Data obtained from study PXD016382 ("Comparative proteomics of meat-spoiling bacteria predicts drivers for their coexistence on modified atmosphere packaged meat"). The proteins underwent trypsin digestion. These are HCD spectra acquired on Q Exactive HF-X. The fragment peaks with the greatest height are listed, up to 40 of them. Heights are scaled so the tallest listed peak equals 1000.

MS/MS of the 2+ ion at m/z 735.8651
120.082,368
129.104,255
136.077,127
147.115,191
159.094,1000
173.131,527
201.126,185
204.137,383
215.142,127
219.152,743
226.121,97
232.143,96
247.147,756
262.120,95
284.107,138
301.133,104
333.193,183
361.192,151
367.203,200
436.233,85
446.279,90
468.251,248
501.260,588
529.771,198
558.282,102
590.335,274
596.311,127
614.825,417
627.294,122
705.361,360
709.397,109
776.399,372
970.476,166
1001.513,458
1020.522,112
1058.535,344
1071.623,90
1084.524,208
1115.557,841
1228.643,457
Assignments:
| m/z | ion |
|---|---|
| 147.115 | y1 |
| 204.137 | y2 |
| 367.203 | y3 |
| 468.251 | y4 |
| 596.311 | y5 |
| 709.397 | y6 |
| 970.476 | y8 |
| 1084.524 | y9 |
| 201.126 | b2 |
| 129.104 | y1-H2O |
| 1020.522 | y9-CH4SO |
| 627.294 | y10-NH3++ |
| 173.131 | a2 |
| 136.077 | Y immonium |
| 159.094 | W immonium |
Plausible peptides: {"SLWNNM(ox)LQTYGK": "99%"}
Formula: C65H99N17O20S
Calculated mass: 1469.6973 Da
Error: +12.5 ppm
Intensity explained: 34%